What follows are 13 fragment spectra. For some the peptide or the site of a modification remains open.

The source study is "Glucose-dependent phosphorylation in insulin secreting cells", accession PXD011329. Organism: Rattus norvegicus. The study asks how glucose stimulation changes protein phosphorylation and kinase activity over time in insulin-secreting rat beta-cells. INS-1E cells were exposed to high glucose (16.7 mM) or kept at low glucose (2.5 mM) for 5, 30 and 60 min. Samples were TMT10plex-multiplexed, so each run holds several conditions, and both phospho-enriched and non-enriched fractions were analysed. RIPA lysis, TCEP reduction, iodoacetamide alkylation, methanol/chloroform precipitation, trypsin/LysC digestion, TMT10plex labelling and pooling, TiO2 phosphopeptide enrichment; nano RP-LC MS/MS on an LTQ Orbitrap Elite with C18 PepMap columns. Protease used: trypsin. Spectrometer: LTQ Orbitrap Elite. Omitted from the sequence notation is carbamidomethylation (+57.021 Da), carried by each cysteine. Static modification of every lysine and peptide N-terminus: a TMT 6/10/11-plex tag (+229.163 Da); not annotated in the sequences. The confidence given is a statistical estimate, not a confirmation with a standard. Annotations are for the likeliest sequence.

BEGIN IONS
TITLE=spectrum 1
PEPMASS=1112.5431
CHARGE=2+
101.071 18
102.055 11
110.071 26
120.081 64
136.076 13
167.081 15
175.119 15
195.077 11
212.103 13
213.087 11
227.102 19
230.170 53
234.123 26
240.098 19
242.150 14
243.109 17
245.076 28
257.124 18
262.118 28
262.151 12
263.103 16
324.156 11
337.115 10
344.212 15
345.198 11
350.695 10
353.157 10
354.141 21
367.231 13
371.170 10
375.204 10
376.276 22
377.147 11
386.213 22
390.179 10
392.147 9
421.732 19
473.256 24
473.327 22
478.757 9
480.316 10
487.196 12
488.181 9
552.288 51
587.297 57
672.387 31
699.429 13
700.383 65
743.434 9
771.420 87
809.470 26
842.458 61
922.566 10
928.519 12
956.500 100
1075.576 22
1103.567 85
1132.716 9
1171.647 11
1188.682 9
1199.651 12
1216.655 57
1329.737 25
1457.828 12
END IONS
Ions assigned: 344.21 is b1 +N, 473.26 is b2 +E, 587.30 is b3 +N, 700.38 is b4 +L, 771.42 is b5 +A, 842.46 is b6 +A, 956.50 is b7 +N, 1103.57 is b8 +F, 1216.66 is b9 +L, 1329.74 is b10 +L, 245.08 is y2-H2O, 672.39 is a4, 1075.58 is a8, 234.12 is internal NF-CO, 242.15 is internal LQ, 243.11 is internal QN, 257.12 is internal QQ, 262.12 is internal NF, 263.10 is internal FD, 371.17 is internal QQN, 375.20 is internal NFL, 377.15 is internal NFD, 390.18 is internal QNF, 392.15 is internal FDE, 101.07 is imm(Q), 102.06 is imm(E), 120.08 is imm(F), 230.17 is tag ion
First choice: NENLAANFLLQQNFDED [near certain]
Share of listed intensity explained: 64% | Species: Rattus norvegicus

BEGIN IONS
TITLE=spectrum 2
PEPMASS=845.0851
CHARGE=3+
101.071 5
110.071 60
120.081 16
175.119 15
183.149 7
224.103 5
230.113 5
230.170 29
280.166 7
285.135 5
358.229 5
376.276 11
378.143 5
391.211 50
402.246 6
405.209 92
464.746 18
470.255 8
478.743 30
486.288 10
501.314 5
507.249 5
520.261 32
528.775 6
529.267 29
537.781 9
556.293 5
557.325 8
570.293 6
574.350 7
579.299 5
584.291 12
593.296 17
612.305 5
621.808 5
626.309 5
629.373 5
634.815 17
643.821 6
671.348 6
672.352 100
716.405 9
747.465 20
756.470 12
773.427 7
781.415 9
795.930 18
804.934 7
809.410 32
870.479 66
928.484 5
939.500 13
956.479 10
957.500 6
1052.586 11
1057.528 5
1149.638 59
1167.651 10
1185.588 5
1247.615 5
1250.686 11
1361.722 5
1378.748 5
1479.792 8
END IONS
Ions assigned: 175.12 is y1 +R, 402.25 is y3 +QV, 501.31 is y4 +V, 629.37 is y5 +Q, 716.41 is y6 +S, 773.43 is y7 +G, 870.48 is y8 +P, 1247.62 is y11 +PLS[Phospho], 358.23 is b2 +GA, 486.29 is b3 +Q, 557.33 is b4 +A, 672.35 is b5 +D, 809.41 is b6 +H, 405.21 is b6++, 956.48 is b7 +F, 478.74 is b7++, 1057.53 is b8 +T, 529.27 is b8++, 1185.59 is b9 +Q, 593.30 is b9++, 643.82 is b10++ +T, 939.50 is y9-H3PO4, 470.26 is y9-H3PO4++, 1052.59 is y10-H3PO4, 1149.64 is y11-H3PO4, 1250.69 is y12-H3PO4, 1378.75 is y13-H3PO4, 1479.79 is y14-H3PO4, 520.26 is b8-H2O++, 584.29 is b9-H2O++, 634.82 is b10-H2O++, 781.42 is a6, 928.48 is a7, 230.11 is internal TQ, 285.14 is internal HF, 378.14 is internal PLS[Phospho], 101.07 is imm(Q), 110.07 is imm(H), 120.08 is imm(F), 230.17 is tag ion
First choice: GAQADHFTQTPLS[Phospho]PGSQVQVR [near certain]
Share of listed intensity explained: 76% | Species: Rattus norvegicus

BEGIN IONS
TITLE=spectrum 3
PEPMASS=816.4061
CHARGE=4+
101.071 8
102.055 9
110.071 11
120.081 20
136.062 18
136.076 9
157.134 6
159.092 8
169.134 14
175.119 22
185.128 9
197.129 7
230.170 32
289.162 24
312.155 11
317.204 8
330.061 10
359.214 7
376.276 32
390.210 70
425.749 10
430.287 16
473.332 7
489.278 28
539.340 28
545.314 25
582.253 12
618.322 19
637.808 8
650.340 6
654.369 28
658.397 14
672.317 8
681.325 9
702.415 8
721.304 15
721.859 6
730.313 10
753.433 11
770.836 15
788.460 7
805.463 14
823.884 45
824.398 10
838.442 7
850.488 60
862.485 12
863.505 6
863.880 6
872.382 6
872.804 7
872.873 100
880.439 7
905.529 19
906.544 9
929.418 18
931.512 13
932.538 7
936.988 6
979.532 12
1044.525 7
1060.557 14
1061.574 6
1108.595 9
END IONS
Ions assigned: 376.28 is y1 +K, 539.34 is y2 +Y, 654.37 is y3 +D, 753.43 is y4 +V, 850.49 is y5 +P, 425.75 is y5++, 979.53 is y6 +E, 359.21 is b1 +E, 730.31 is b10++, 872.87 is b13++ +VAD, 582.25 is b13+++, 929.42 is b14++ +L, 681.33 is b16+++ +LA, 1044.53 is b7-H3PO4, 637.81 is b9-H3PO4++, 721.30 is b10-H2O++, 770.84 is b11-H2O++, 823.88 is b13-H3PO4++, 863.88 is b13-H2O++, 880.44 is b14-H3PO4++, 157.13 is internal LA-CO, 169.13 is internal PV-CO, 185.13 is internal LA, 197.13 is internal PV, 312.16 is internal PVD, 102.06 is imm(E), 110.07 is imm(H), 136.08 is imm(Y), 230.17 is tag ion
First choice: EHS[Phospho]NEHVTESVADLLALEEPVDYK [very likely]; or EHSNEHVT[Phospho]ESVADLLALEEPVDYK [long shot]
Share of listed intensity explained: 53% | Species: Rattus norvegicus

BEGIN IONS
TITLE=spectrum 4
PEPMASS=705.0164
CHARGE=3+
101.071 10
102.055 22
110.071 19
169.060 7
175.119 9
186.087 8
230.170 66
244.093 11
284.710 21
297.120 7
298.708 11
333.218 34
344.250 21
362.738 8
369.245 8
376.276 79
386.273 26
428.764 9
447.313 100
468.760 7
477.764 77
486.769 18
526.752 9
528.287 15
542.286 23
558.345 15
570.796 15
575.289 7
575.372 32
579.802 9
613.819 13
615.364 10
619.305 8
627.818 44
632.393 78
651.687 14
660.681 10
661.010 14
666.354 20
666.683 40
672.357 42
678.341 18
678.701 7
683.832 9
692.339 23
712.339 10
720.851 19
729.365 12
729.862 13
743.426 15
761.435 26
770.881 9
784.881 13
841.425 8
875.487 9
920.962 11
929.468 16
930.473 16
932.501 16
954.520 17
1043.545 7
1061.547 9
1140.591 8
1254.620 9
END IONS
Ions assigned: 376.28 is y1 +K, 447.31 is y2 +A, 575.37 is y3 +Q, 632.39 is y4 +G, 761.44 is y5 +E, 875.49 is y6 +N, 932.50 is y7 +G, 1061.55 is y8 +E, 386.27 is b1 +R, 298.71 is b3++ +PL, 526.75 is b7++, 558.35 is y3-NH3, 615.36 is y4-NH3, 743.43 is y5-H2O, 333.22 is b4-H3PO4++, 954.52 is b7-H3PO4, 477.76 is b7-H3PO4++, 542.29 is b8-H3PO4++, 1140.59 is b9-H3PO4, 570.80 is b9-H3PO4++, 1254.62 is b10-H3PO4, 627.82 is b10-H3PO4++, 692.34 is b11-H3PO4++, 720.85 is b12-H3PO4++, 784.88 is b13-H3PO4++, 672.36 is p-H3PO4+++, 186.09 is internal GQ, 244.09 is internal NE, 101.07 is imm(Q), 102.06 is imm(E), 230.17 is tag ion
First choice: RPLS[Phospho]SSDEGNEGQAK [very likely]
Share of listed intensity explained: 68%

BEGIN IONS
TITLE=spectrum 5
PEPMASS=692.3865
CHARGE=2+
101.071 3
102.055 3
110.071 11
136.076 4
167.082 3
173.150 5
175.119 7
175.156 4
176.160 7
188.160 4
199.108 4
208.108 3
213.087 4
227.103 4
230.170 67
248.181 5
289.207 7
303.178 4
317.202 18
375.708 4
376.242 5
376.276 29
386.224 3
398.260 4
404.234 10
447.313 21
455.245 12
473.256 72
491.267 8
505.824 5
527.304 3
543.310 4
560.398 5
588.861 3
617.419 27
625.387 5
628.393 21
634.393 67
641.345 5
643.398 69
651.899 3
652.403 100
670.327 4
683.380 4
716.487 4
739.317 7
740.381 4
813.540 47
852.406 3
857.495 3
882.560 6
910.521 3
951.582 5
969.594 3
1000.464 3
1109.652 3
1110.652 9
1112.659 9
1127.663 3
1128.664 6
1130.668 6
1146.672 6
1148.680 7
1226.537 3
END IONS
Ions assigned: 376.28 is y1 +K, 447.31 is y2 +A, 560.40 is y3 +L, 617.42 is y4 +G, 716.49 is y5 +V, 813.54 is y6 +P, 317.20 is b1 +S, 404.23 is b2 +S, 882.56 is y7-H3PO4, 969.59 is y8-H3PO4, 386.22 is b2-H2O, 473.26 is b3-H3PO4, 910.52 is b8-H3PO4, 289.21 is a1, 376.24 is a2, 643.40 is p-H3PO4++, 683.38 is p-H2O++, 230.17 is tag ion
First choice: SSS[Phospho]PVGLAK [near certain]
Share of listed intensity explained: 50% | Species: Rattus norvegicus

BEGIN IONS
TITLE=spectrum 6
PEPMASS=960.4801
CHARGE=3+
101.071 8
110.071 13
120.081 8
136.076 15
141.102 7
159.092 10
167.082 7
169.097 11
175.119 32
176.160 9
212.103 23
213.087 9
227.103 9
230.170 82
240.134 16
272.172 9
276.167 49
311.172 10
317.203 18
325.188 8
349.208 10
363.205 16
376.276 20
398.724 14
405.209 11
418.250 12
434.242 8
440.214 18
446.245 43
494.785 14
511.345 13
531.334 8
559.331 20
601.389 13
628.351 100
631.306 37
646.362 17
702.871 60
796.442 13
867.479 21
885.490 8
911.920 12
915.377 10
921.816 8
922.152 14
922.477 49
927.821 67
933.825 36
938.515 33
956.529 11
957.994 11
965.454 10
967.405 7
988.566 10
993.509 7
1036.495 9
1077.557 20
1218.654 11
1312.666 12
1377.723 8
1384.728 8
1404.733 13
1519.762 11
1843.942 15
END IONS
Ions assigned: 175.12 is y1 +R, 276.17 is y2 +T, 405.21 is y3 +E, 631.31 is y5 +PE, 988.57 is y6 +K, 494.79 is y6++, 1218.65 is y8 +TE, 1404.73 is y9 +W, 702.87 is y9++, 1519.76 is y10 +D, 1843.94 is y13 +PNL, 922.48 is y13++, 957.99 is y14++ +A, 993.51 is y15++ +A, 1077.56 is y17++ +PA, 317.20 is b1 +S, 446.25 is b2 +E, 559.33 is b3 +L, 965.45 is b7, 1036.50 is b8 +A, 628.35 is b4-H3PO4, 796.44 is b6-H3PO4, 867.48 is b7-H3PO4, 938.52 is b8-H3PO4, 1377.72 is b12-H3PO4, 418.25 is a2, 531.33 is a3, 927.82 is p-H3PO4+++, 141.10 is internal PA-CO, 169.10 is internal PA, 212.10 is internal PN, 227.10 is internal PE, 240.13 is internal PAA, 311.17 is internal PAAA, 325.19 is internal PNL, 440.21 is internal PNLD, 159.09 is imm(W), 230.17 is tag ion
First choice: SELS[Phospho]PAAAPNLDWTEKPEETR [near certain]
Share of listed intensity explained: 74% | Species: Rattus norvegicus

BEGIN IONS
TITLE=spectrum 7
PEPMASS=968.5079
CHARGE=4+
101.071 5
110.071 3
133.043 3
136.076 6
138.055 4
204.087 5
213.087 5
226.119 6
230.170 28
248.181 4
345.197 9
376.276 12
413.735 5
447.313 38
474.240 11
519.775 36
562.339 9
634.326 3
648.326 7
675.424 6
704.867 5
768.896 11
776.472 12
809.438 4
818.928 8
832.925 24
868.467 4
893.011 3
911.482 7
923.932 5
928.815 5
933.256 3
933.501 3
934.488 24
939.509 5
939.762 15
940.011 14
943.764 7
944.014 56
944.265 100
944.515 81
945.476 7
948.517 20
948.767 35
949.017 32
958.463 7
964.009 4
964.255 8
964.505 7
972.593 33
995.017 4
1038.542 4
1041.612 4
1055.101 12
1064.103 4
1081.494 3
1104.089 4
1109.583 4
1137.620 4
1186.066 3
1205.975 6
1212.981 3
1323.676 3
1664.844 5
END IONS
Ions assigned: 376.28 is y1 +K, 447.31 is y2 +A, 562.34 is y3 +D, 675.42 is y4 +L, 776.47 is y5 +T, 972.59 is y7 +PV, 1104.09 is y15++, 345.20 is b1 +D, 474.24 is b2 +E, 413.74 is b5++ +PVR, 1038.54 is b7 +PD, 519.78 is b7++, 648.33 is b9++ +QE, 704.87 is b10++ +L, 768.90 is b11++ +Q, 1664.84 is b12 +Q, 832.93 is b12++, 945.48 is b14++ +PQ, 995.02 is b15++ +V, 868.47 is b18+++ +QEK, 911.48 is b19+++ +E, 1041.61 is y8-H3PO4, 893.01 is y12-H3PO4++, 1055.10 is y15-H3PO4++, 809.44 is b5-NH3, 944.01 is p-H3PO4++++, 964.01 is p-H2O++++, 964.26 is p-NH3++++, 213.09 is internal PD, 226.12 is internal QP, 101.07 is imm(Q), 230.17 is tag ion, 944.27 is p-H3PO4++++ M+1, 944.52 is p-H3PO4++++ M+2, 964.51 is p-NH3++++ M+1
First choice: DEPVRPDQELQQPQVQEKES[Phospho]PVTLDAK [near certain]
Share of listed intensity explained: 70% | Species: Rattus norvegicus

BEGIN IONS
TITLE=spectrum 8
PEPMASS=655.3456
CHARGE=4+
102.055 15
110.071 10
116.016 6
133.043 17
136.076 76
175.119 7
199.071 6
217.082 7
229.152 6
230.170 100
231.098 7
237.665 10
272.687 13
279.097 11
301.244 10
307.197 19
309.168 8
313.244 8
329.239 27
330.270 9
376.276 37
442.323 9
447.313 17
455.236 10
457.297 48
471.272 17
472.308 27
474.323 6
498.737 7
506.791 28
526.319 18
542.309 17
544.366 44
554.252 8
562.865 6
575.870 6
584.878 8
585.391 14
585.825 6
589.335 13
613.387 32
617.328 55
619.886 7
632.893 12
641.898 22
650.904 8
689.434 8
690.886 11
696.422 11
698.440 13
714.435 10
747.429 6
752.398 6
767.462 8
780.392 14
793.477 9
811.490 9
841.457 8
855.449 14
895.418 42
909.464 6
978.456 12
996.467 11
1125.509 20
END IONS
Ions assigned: 376.28 is y1 +K, 447.31 is y2 +A, 544.37 is y3 +P, 272.69 is y3++, 909.46 is y6 +PTS[Phospho], 455.24 is y6++, 690.89 is y8++ +NK, 747.43 is y9++ +L, 329.24 is b1 +V, 457.30 is b2 +Q, 617.33 is b3 +C, 780.39 is b4 +Y, 895.42 is b5 +D, 996.47 is b6 +T, 1125.51 is b7 +E, 855.45 is b10++ +LNK, 613.39 is y4-H3PO4, 307.20 is y4-H3PO4++, 714.44 is y5-H3PO4, 811.49 is y6-H3PO4, 584.88 is y7-H3PO4++, 641.90 is y8-H3PO4++, 698.44 is y9-H3PO4++, 978.46 is b6-H2O, 301.24 is a1, 589.34 is a3, 752.40 is a4, 199.07 is internal DT-H2O, 217.08 is internal DT, 231.10 is internal TE, 279.10 is internal YD, 472.31 is internal NK, 585.39 is internal LNK, 102.06 is imm(E), 133.04 is imm(C(cam)), 136.08 is imm(Y), 230.17 is tag ion
First choice: VQCYDTELNKPTS[Phospho]PAK [near certain]
Share of listed intensity explained: 76% | Species: Rattus norvegicus

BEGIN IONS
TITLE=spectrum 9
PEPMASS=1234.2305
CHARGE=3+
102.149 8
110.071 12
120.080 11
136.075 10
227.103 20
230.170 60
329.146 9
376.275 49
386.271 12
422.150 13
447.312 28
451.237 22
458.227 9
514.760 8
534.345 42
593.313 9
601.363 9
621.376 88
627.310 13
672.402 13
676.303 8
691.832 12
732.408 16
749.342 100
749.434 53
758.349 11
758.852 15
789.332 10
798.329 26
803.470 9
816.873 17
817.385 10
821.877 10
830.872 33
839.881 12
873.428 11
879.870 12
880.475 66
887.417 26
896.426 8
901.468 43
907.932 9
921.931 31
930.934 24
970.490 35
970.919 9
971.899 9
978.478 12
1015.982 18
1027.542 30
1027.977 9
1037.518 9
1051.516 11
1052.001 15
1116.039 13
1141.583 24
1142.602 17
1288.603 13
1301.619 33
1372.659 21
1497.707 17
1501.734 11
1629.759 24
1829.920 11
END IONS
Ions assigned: 376.28 is y1 +K, 447.31 is y2 +A, 534.35 is y3 +S, 621.38 is y4 +S, 749.43 is y5 +Q, 880.48 is y6 +M, 1027.54 is y7 +F, 1141.58 is y8 +N, 1301.62 is y9 +C, 1372.66 is y10 +A, 1629.76 is y13 +GAE, 1288.60 is y21++, 386.27 is b1 +R, 601.36 is b4 +GTG, 672.40 is b5 +A, 901.47 is b8 +GGD, 451.24 is b8++, 676.30 is b12++, 798.33 is b14++ +ED, 879.87 is b15++ +Y, 732.41 is y5-NH3, 970.49 is b9-H3PO4, 627.31 is b12-H3PO4++, 691.83 is b13-H3PO4++, 749.34 is b14-H3PO4++, 789.33 is b14-H2O++, 830.87 is b15-H3PO4++, 887.42 is b16-H3PO4++, 930.93 is b17-H3PO4++, 970.92 is b17-H2O++, 1015.98 is b19-H3PO4++, 227.10 is internal PE, 329.15 is internal GAEA, 422.15 is internal CNF, 120.08 is imm(F), 136.08 is imm(Y), 230.17 is tag ion
First choice: RGTGAGGDS[Phospho]GPEEDYLSLGAEACNFMQSSAK [near certain]
Share of listed intensity explained: 76%

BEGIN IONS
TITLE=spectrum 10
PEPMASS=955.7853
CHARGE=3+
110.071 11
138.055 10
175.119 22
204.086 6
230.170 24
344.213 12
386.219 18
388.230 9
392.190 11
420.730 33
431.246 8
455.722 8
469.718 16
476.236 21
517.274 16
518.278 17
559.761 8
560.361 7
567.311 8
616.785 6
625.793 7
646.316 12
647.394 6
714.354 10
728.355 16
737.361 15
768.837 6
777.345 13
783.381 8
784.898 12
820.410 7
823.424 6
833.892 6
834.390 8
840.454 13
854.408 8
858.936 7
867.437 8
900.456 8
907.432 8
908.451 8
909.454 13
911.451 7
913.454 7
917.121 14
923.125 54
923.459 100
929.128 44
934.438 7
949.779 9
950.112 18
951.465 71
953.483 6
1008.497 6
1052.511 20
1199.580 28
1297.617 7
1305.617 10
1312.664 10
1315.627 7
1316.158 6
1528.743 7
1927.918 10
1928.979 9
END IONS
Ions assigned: 175.12 is y1 +R, 388.23 is y3 +NV, 517.27 is y4 +E, 646.32 is y5 +E, 783.38 is y6 +H, 392.19 is y6++, 854.41 is y7 +A, 951.47 is y8 +P, 476.24 is y8++, 1052.51 is y9 +T, 1199.58 is y10 +F, 1312.66 is y11 +I, 1528.74 is y13 +SE, 1927.92 is y17, 344.21 is b1 +N, 431.25 is b2 +S, 518.28 is b3 +S, 386.22 is b5++ +PR, 469.72 is b6++ +S[Phospho], 625.79 is b9++ +PTN, 777.35 is b12++ +SSE, 833.89 is b13++ +I, 934.44 is y8-NH3, 840.45 is b6-H3PO4, 420.73 is b6-H3PO4++, 559.76 is b8-H2O++, 616.79 is b9-H2O++, 728.36 is b12-H3PO4++, 768.84 is b12-NH3++, 784.90 is b13-H3PO4++, 923.13 is p-H3PO4+++, 949.78 is p-H2O+++, 950.11 is p-NH3+++, 110.07 is imm(H), 230.17 is tag ion, 834.39 is b13++ M+1, 923.46 is p-H3PO4+++ M+1
First choice: NSSPRS[Phospho]PTNSSEIFTPAHEENVR [near certain]
Share of listed intensity explained: 72% | Species: Rattus norvegicus

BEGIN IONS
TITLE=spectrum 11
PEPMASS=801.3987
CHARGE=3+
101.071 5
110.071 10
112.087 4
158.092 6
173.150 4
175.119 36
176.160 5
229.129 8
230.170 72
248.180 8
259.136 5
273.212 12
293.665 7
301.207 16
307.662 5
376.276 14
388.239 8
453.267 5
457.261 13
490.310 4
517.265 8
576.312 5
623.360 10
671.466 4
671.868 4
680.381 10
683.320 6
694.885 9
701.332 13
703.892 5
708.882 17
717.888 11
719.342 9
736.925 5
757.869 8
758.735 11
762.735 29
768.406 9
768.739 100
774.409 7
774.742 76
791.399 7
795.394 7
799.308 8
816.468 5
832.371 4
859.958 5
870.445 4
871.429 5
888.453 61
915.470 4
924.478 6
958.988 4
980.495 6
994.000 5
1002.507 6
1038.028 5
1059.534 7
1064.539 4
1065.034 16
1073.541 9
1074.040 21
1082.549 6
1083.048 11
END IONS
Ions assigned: 175.12 is y1 +R, 576.31 is y6, 791.40 is y9 +GSA, 888.45 is y10 +P, 623.36 is y11++ +K, 680.38 is y12++ +N, 736.93 is y13++ +L, 859.96 is y15++ +DM, 924.48 is y16++ +E, 301.21 is b1 +A, 388.24 is b2 +S, 799.31 is b5 +S[Phospho]ED, 757.87 is b9++, 158.09 is y1-NH3, 229.13 is y2-NH3, 870.45 is y10-H2O, 871.43 is y10-NH3, 671.87 is y12-NH3++, 915.47 is y16-H2O++, 958.99 is y17-H3PO4++, 1002.51 is y18-H3PO4++, 457.26 is b3-H3PO4, 701.33 is b5-H3PO4, 832.37 is b6-H3PO4, 708.88 is b9-H3PO4++, 980.50 is b16-H3PO4++, 273.21 is a1, 768.74 is p-H3PO4+++, 795.39 is p-H2O+++, 112.09 is imm(R-NH3), 230.17 is tag ion
First choice: ASS[Phospho]EDMLNKPGSASSGVAR [near certain]
Share of listed intensity explained: 58% | Species: Rattus norvegicus

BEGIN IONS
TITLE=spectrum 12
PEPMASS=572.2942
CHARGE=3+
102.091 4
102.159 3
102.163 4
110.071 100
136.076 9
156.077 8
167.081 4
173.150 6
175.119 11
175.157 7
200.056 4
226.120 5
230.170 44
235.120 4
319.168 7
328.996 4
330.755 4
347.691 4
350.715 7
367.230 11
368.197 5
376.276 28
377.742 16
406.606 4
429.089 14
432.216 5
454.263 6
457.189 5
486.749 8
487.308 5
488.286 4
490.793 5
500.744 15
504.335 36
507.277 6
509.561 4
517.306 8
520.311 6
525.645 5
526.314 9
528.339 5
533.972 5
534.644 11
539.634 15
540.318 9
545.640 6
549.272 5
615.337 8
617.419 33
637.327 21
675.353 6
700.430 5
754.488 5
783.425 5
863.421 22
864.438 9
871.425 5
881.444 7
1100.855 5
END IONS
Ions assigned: 376.28 is y1 +K, 504.34 is y2 +Q, 617.42 is y3 +L, 377.74 is y4++ +H, 490.79 is y6++ +PE, 367.23 is b1 +H, 454.26 is b2 +S, 487.31 is y2-NH3, 637.33 is b5-H3PO4, 319.17 is b5-H3PO4++, 863.42 is b7-H3PO4, 432.22 is b7-H3PO4++, 500.74 is b8-H3PO4++, 539.63 is p-H3PO4+++, 110.07 is imm(H), 230.17 is tag ion
First choice: HSGGS[Phospho]PEHLQK [near certain]
Share of listed intensity explained: 59% | Species: Rattus norvegicus

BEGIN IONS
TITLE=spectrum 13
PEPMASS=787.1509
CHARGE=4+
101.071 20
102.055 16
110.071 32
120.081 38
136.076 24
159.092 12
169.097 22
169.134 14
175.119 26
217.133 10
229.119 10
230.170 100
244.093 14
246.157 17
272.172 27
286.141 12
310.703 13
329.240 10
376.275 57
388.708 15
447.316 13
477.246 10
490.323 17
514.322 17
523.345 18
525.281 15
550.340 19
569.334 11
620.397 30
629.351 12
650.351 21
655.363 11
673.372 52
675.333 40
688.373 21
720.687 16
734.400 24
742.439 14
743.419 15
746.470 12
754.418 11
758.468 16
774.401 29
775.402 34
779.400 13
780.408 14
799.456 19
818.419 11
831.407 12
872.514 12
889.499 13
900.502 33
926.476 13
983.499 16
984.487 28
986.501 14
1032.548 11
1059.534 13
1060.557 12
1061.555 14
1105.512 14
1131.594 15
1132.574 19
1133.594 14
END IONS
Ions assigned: 175.12 is y1 +R, 272.17 is y2 +P, 514.32 is b3 +GLN, 742.44 is b5 +LD, 799.46 is b6 +G, 900.50 is b7 +T, 525.28 is y5-H3PO4, 569.33 is y9-H3PO4++, 872.51 is a7, 120.08 is imm(F), 230.17 is tag ion
First choice: GLNLDGTPALSTLGGFS[Phospho]PASKPSS[Phospho]PR [long shot]; or GLNLDGTPALSTLGGFS[Phospho]PASKPS[Phospho]SPR [long shot]; or GLNLDGTPALS[Phospho]TLGGFSPASKPSS[Phospho]PR [long shot]; or GLNLDGTPALS[Phospho]TLGGFSPASKPS[Phospho]SPR [long shot]